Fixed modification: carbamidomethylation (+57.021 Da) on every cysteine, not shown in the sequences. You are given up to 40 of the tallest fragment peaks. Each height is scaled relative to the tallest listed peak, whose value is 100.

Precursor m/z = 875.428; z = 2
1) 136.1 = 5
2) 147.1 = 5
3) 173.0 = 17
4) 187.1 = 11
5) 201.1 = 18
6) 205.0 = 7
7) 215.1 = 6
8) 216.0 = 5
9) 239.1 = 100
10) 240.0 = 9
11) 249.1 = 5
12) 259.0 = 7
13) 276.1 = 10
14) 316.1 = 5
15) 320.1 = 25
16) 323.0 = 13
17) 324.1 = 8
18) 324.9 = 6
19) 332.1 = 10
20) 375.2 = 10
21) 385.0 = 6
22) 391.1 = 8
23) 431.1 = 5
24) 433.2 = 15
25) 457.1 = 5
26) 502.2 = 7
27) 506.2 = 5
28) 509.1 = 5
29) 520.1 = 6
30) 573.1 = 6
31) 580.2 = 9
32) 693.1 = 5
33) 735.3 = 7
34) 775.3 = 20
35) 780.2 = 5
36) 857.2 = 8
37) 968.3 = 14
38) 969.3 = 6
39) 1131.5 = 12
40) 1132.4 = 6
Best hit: AEFGDVYSTSLFTNAK 0.50; or AEFGDVYSTSIFTNAK 0.50
I/L variants: identical fragment masses.
Identified fragments (first sequence): 136.1 -> immonium Y, 147.1 -> y1+, 173.0 -> a2+, 201.1 -> b2+, 320.1 -> a3+, 332.1 -> y3+, 433.2 -> y4+, 502.2 -> b5-H2O+, 520.1 -> b5+, 580.2 -> y5+, 775.3 -> y14++, 780.2 -> y7+, 968.3 -> y9+, 969.3 -> y9+ iso1, 1131.5 -> y10+, 1132.4 -> y10+ iso1

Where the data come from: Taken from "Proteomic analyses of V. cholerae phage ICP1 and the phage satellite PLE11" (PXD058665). Organisms in this study: Vibrio cholerae O1 biovar El Tor str. N16961 and Vibrio phage ICP1_2006_E. Sample conditions: strain: ICP1_2006_Dha_E deltaCRISPR deltacas2-3; material: purified ICP1 virions; genotype: PLE-negative host; treatment: infection with ICP1_2006_Dha_E deltaCRISPR deltacas2-3 at MOI 2.5. enzyme=trypsin. The fragmentation method was HCD, and the measurements were made on Orbitrap Fusion Lumos. Fragments were measured at unit resolution, so match them within 0.5 m/z.